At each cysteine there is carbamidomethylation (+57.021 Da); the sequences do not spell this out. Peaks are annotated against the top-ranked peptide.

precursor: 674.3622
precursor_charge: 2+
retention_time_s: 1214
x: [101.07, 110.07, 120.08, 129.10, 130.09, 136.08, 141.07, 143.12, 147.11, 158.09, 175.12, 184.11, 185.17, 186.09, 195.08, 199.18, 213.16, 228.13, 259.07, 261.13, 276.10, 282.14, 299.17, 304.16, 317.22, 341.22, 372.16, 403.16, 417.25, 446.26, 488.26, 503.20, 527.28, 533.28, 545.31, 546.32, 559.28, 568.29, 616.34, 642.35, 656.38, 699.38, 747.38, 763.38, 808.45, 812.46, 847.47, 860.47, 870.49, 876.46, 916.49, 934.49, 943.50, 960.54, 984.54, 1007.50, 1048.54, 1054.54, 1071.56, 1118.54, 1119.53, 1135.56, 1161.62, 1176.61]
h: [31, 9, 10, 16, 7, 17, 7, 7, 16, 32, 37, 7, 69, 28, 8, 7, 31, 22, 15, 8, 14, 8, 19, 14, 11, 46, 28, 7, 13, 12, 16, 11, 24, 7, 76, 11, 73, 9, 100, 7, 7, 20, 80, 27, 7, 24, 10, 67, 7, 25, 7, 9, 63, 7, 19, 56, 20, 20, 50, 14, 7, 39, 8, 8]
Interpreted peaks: 175.12: y1, 304.16: y2, 417.25: y3, 545.31: y5, 616.34: y6, 747.38: y7, 860.47: y8, 1007.50: y9, 1135.56: y10, 568.29: y10^2+, 213.16: b2, 341.22: b3, 488.26: b4, 158.09: y1-17, 943.50: y9-64, 1071.56: y10-64, 1118.54: y10-17, 559.28: y10-18^2+, 185.17: a2, 228.13: int(VQ), 261.13: int(M[Oxidation]L), 276.10: int(QM[Oxidation]), 101.07: imm(Q)
Peptide candidates:
1) IVQM[Oxidation]LMAGAIER 98%
Modifications: oxidation on M4
Matched intensity: 64%
Cleavages seen: 9 of 11
Observed mass: 1346.710 Da

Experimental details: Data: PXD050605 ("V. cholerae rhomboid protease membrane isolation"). Sample organism: Vibrio cholerae O1 biovar El Tor str. N16961. The sample: strain: N16961; material: membrane fraction; fraction: gel band 10. Proteins were digested with trypsin. Instrument: Orbitrap Fusion Lumos.